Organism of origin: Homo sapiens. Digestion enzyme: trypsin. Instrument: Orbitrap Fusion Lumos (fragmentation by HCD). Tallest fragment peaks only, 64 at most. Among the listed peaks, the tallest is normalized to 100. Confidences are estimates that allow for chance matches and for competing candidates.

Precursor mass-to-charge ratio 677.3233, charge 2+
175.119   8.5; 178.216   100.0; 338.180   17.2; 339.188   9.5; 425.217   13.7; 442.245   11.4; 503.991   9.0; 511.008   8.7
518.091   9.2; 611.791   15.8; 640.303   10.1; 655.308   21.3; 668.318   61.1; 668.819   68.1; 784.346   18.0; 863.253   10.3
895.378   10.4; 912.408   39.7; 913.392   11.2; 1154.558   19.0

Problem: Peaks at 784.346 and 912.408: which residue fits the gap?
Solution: The separation is 128.062, consistent with glutamine (Q) at residue mass 128.059.

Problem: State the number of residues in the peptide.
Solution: Peptide length = 10 residues.

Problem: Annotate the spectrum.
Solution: 175.119: y1 +R, 338.180: y2 +Y, 655.308: y5 +STE, 784.346: y6 +E, 912.408: y7 +Q, 1154.558: y8 +K[+114.0429], 442.245: b3 +QAK[+114.0429], 895.378: y7-NH3, 425.217: b3-NH3, 668.318: precursor-H2O 2+, 668.819: precursor-NH3 2+

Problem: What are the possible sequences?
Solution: QAK[+114.0429]QESTEYR
Assignment confidence: firm, 99%
Next best: none

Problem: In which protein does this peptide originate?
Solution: Vimentin (VIM, P08670), residues 311 to 320.

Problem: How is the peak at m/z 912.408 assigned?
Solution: The peak at m/z 912.408 is assigned to y7, which represents the last 7 residues (QESTEYR), charge 1+.